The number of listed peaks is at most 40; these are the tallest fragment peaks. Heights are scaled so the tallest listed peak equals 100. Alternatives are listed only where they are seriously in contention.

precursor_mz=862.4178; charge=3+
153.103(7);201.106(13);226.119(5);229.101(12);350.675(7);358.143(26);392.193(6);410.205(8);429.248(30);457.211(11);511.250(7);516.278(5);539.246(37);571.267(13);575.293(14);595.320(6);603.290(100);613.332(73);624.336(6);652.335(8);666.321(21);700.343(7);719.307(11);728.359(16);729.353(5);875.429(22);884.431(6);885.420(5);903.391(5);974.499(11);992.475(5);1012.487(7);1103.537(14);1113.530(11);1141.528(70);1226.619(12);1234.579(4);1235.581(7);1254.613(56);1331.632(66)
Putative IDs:
1) (+42.01)-SRGPYPPSQEIPMEVFDPSPQGK	confident
Mods: acetylation on the N-terminus | Elemental formula: C115H173N29O37S | Monoisotopic mass: 2584.2268 Da | Precursor neutral mass: 2584.232 Da
Explained peaks:
153.103(7) (unassigned);201.106(13) (int. PM-CO);226.119(5) (int. PQ);229.101(12) (int. PM);350.675(7) (b_6++);358.143(26) (int. PME);392.193(6) (unassigned);410.205(8) (int. PPSQ);429.248(30) (y_4);457.211(11) (int. PMEV);511.250(7) (unassigned);516.278(5) (y_5);539.246(37) (int. PPSQE);571.267(13) (b_10++);575.293(14) (a_5);595.320(6) (y_6-H2O);603.290(100) (b_5);613.332(73) (y_6);624.336(6) (unassigned);652.335(8) (int. PPSQEI);666.321(21) (y_12++);700.343(7) (b_6);719.307(11) (int. PMEVFD);728.359(16) (y_7);729.353(5) (unassigned);875.429(22) (y_8);884.431(6) (b_8);885.420(5) (unassigned);903.391(5) (unassigned);974.499(11) (y_9);992.475(5) (unassigned);1012.487(7) (b_9);1103.537(14) (y_10);1113.530(11) (y_20-NH3++);1141.528(70) (b_10);1226.619(12) (a_11);1234.579(4) (y_11);1235.581(7) (unassigned);1254.613(56) (b_11);1331.632(66) (y_12)

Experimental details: Species sampled: Homo sapiens. Note that fragmentation was by HCD.